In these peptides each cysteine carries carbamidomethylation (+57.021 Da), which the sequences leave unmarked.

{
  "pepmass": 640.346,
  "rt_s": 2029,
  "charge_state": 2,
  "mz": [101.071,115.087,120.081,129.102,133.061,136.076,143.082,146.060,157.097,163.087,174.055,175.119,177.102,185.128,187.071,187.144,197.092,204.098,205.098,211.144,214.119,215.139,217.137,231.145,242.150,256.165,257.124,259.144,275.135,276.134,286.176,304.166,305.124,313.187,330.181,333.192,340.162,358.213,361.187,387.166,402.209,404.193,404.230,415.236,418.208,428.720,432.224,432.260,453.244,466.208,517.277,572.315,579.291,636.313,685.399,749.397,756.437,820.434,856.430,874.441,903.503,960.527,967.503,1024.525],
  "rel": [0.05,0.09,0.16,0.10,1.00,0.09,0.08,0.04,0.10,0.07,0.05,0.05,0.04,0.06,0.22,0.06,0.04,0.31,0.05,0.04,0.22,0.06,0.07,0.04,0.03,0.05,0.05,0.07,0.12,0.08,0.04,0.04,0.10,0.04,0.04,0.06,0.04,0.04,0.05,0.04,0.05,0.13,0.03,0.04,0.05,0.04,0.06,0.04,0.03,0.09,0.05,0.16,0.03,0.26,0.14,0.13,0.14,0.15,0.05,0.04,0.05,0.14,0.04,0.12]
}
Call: VGVGFALGLGM[Oxidation]SR
Assignment confidence: 0.99
Elemental formula: C56H94N16O16S; Explained intensity: 40%; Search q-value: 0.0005; Protein's organism: Coprothermobacter proteolyticus; Stretches of unproven order: V1-G2, G10-S12
Peak assignments: y(1) at 175.119, y(4) at 466.208, y(5) at 579.291, y(6) at 636.313, y(7) at 749.397, y(8) at 820.434, y(9) at 967.503, y(10) at 1024.525, b(2) at 157.097, b(3) at 256.165, b(4) at 313.187, y(6)-CH4SO at 572.315, y(7)-CH4SO at 685.399, y(8)-CH4SO at 756.437, y(8)-NH3++ at 402.209, y(9)-CH4SO at 903.503, y(10)-CH4SO at 960.527, a(2) at 129.102, GVG internal at 214.119, ALG internal at 242.150, GFA internal at 276.134, VGF internal at 304.166, GVGF internal at 361.187, immonium F at 120.081

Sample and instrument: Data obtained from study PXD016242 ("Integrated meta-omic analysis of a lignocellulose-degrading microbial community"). Sample details: organism: SEM1b microbial consortium (Ruminiclostridium thermocellum, Coprothermobacter proteolyticus, Methanothermobacter thermautotrophicus and others); material: cells from culture; medium: spruce cellulose medium; time: 13 h. Enzyme used for proteolysis: trypsin. Fragmentation by HCD; spectra measured on Q Exactive.